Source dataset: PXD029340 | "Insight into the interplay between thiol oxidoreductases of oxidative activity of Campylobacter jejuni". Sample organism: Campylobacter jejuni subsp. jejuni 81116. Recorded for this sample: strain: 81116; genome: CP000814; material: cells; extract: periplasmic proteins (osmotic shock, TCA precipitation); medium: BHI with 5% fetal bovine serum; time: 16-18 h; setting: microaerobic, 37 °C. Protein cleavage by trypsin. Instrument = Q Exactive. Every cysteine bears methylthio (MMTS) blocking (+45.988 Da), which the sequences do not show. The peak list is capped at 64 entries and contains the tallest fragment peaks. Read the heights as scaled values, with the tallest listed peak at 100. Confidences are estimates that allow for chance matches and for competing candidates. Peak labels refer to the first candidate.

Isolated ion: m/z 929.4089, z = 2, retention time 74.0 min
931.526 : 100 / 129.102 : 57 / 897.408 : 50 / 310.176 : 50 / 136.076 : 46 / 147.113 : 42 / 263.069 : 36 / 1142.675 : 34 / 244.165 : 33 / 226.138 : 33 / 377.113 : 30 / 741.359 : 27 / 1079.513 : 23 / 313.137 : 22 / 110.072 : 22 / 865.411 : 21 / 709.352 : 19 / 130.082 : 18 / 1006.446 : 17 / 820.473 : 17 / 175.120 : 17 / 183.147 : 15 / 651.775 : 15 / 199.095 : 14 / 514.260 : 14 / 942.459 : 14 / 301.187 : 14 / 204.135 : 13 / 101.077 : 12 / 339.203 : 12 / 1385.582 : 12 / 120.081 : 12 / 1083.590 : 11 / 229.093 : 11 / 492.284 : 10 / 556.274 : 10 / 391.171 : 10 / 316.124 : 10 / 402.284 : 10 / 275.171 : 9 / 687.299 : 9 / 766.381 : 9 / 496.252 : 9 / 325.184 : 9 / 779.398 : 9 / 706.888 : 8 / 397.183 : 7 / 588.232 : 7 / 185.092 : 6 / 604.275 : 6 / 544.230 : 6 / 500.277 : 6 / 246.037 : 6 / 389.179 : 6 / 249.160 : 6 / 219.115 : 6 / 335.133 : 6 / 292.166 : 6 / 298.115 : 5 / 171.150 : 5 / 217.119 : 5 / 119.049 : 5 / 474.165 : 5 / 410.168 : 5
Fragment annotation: Imm-H = 110.072 | y1-H2O = 129.102 | Imm-Y = 136.076 | y1 = 147.113 | b2 = 263.069 | y2-H2O = 292.166 | y2 = 310.176 | int PLQ = 339.203 | b3 = 377.113 | b4-CH4SO = 410.168 | b4 = 474.165 | y4-CH4SO = 492.284 | y4 = 556.274 | b11++ = 651.775 | y12++ = 741.359 | y7-CH4SO = 779.398 | parent-CH4SO++ = 897.408 | y8-CH4SO = 942.459 | y8 = 1006.446 | y9-CH4SO = 1079.513 | b12-CH4SO = 1385.582
Peptide: M[Oxidation]DNPLQHYTADM[Oxidation]VYK (99%)
Calculated monoisotopic mass: 1856.8073 Da
Precursor mass error: -2.2 ppm
Intensity explained: 45%
Cleavages seen: 7 of 14
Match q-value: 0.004
Observed mass: 1856.803 Da
Order not shown by the fragments: M1-D2, L5-H7, Y8-D11, M12-V13